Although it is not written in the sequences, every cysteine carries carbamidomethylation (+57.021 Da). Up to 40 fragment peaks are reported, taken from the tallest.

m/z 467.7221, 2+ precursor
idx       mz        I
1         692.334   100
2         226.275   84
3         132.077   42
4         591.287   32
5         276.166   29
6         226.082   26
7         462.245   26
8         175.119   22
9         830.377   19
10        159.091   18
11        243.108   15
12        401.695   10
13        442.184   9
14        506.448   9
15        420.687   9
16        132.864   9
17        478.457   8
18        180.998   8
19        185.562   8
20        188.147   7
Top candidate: NQTEWTR (0.99)
Precursor error: -0.9 ppm
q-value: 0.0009
Precursor neutral mass: 933.430 Da
Peak annotations: 175.119 is y1, 276.166 is y2, 462.245 is y3, 591.287 is y4, 692.334 is y5, 243.108 is b2, 401.695 is y6-H2O^2+, 226.082 is b2-NH3, 159.091 is immonium W

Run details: Species listed for the study: Synechocystis sp. PCC 6803 and Chlamydomonas reinhardtii. Protease used: trypsin. Fragmentation = HCD.